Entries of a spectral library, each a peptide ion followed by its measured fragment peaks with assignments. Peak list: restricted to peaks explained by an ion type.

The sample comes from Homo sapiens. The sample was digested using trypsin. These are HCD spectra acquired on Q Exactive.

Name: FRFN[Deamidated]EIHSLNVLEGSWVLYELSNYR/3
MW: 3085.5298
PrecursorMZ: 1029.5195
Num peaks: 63
136.076 110 Y immonium
159.092 225 W immonium
173.129 82 internal-SL-CO
175.120 150 y1+
201.124 106 internal-SL
243.134 69 internal-EI
287.151 88 b2-NH3+
304.177 68 b2+
315.168 42 internal-SLN
338.183 107 y2+
406.199 36 internal-LYE
414.237 38 internal-SLNV
451.246 77 b3+
452.225 150 y3+
473.235 176 b7++
507.744 224 b8-H2O++
516.751 353 b8++
539.259 282 y4+
564.290 163 b9-H2O++
566.274 387 b4+
573.291 99 b9++
621.309 77 b10-H2O++
621.806 110 b10-NH3++
630.313 926 b10++
630.813 999 b10++ 13C
652.344 318 y5+
671.342 69 b11-NH3++
679.848 672 b11++
680.349 725 b11++ 13C
695.316 262 b5+
736.392 191 b12++
780.407 81 a6+
781.388 498 y6+
800.909 273 b13++
801.410 304 b13++ 13C
808.402 345 b6+
829.420 101 b14++
829.924 138 b14++ 13C
863.937 243 b15-H2O++
864.432 328 b15-NH3++
872.946 124 b15++
944.450 760 y7+
956.973 94 b16-H2O++
957.472 199 b16-NH3++
965.973 64 b16++
966.480 131 b16++ 13C
1015.505 98 b17++
1032.503 78 b8+
1057.534 923 y8+
1072.058 84 b18++
1145.585 106 b9+
1156.599 514 y9+
1330.699 37 a11+
1342.680 276 y10+
1358.681 112 b11+
1429.718 148 y11+
1430.722 155 y11+ 13C
1471.772 68 b12+
1486.733 554 y12+
1597.775 73 y13-H2O+
1615.784 392 y13+
1728.864 299 y14+
1827.919 41 y15+
Confidence in the match: 0.99

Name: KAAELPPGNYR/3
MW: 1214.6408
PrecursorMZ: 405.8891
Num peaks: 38
136.076 425 Y immonium
143.082 45 internal-AA
155.082 27 internal-PG
158.093 32 y1-NH3+
172.145 17 a2+
173.093 15 internal-AE-CO
175.120 141 y1+
182.129 17 b2-H2O+
195.114 19 internal-PP
200.140 16 b2+
201.087 30 internal-AE
215.140 40 internal-EL-CO
243.134 22 internal-EL
253.167 34 b3-H2O+
269.125 54 internal-PGN
271.178 30 b3+
272.125 55 internal-AAE
303.654 88 y5++
314.173 21 internal-AEL
321.156 28 y2-NH3+
338.183 60 y2+
352.181 139 y6++
372.223 18 a4+
382.210 57 b4-H2O+
385.208 36 internal-AAEL
400.220 105 b4+
432.188 24 internal-PGNY
435.200 19 y3-NH3+
452.224 32 y3+
485.310 118 a5+
492.220 18 y4-NH3+
495.295 83 b5-H2O+
509.248 215 y4+
513.305 386 b5+
589.274 80 y5-NH3+
606.301 999 y5+
610.357 18 b6+
703.354 83 y6+
Confidence in the match: 0.99

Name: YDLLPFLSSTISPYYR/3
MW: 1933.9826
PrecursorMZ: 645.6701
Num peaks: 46
136.076 401 Y immonium
158.093 21 y1-NH3+
173.129 86 internal-LS-CO
175.119 210 y1+
183.113 90 internal-LS-H2O
183.150 105 internal-LP-CO
187.145 97 internal-TI-CO
197.129 31 internal-TI-H2O
201.124 361 internal-LS
211.144 66 internal-LP
215.139 80 internal-TI
217.134 202 internal-PF-CO
229.119 195 internal-DL
233.129 66 internal-PY-CO
233.166 25 internal-FL-CO
245.129 287 internal-PF
261.124 60 internal-PY
261.160 30 internal-FL
279.097 134 b2+
299.654 178 y4++
321.156 40 y2-NH3+
324.228 30 internal-LLP
338.182 133 y2+
342.205 75 internal-DLL
343.168 22 y5++
348.156 40 internal-SPY
348.193 26 internal-FLS
358.212 140 internal-LPF
364.188 87 a3+
392.183 123 b3+
445.249 115 internal-PFLS
477.274 158 a4+
484.214 21 y3-NH3+
501.248 193 y3+
505.268 105 b4+
581.273 108 y4-NH3+
598.299 659 y4+
602.320 27 b5+
685.331 999 y5+
721.389 36 a6+
749.384 213 b6+
798.414 368 y6+
899.465 169 y7+
986.490 157 y8+
1073.528 244 y9+
1186.621 38 y10+
Confidence in the match: 0.99